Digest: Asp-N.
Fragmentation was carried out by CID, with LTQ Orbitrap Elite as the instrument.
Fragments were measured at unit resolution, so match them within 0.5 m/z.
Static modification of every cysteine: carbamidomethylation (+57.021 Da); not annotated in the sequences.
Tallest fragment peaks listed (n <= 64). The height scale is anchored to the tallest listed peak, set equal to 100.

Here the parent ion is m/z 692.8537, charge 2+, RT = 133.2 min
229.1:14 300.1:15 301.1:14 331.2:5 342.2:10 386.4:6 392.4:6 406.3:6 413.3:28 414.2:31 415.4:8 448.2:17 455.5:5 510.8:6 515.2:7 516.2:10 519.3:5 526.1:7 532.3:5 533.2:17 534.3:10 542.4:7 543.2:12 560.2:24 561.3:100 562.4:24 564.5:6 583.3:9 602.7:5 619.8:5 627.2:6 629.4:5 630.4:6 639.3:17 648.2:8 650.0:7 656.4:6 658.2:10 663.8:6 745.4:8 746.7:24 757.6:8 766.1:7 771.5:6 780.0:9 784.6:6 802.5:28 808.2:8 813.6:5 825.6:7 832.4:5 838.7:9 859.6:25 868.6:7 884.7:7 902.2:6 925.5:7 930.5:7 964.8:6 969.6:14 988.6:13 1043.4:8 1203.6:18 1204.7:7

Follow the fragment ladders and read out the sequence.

The precursor ion at m/z 692.8537 carries charge 2+, so its neutral mass is 1383.693 Da.

y fragments, read from the C-terminus, starting with one water and one proton (19.018):
y? 526.1: +507.1 = residues left unassigned
y? 639.3: +113.2 = L/I
y? 802.5: +163.2 = Y
y? 930.5: +128.0 = K/Q
y? 1043.4: +112.9 = L/I
What is left from the last y ion to MH+: 341.3 = residues left unassigned

b series | from N-terminus | start H+ (1.007):
b2 229.1: +228.1 = maybe D + L/I, or E + V, or M + P, or N + N; order not shown
b3 342.2: +113.1 = L/I
b5 583.3: +241.1 = maybe K/Q + L/I; order not shown
b7 859.6: +276.3 = maybe E + F, or E + M(+15.99), or L/I + Y; order not shown
b8 988.6: +129.0 = E
b10 1203.6: +215.0 = maybe K/Q + S, or N + T; order not shown
Interval from the last b ion to the full peptide (MH+ less H2O): 163.1 = Y

These steps get as far as <gap 228.1>LL(K/Q)YLE<gap 215.0>Y, leaving the gaps open. L stands for leucine or isoleucine, which have the same mass.

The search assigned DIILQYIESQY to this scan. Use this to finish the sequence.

228.1 = DI (calculated 228.111)
215.0 = SQ (calculated 215.091)
Whole peptide: calculated 1383.692 Da, measured 1383.693.

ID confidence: 0.99
Peak assignments: 526.1 y4; 639.3 y5; 802.5 y6; 930.5 y7; 1043.4 y8; 229.1 b2; 342.2 b3; 583.3 b5; 859.6 b7; 988.6 b8; 1203.6 b10; 1204.7 b10 13C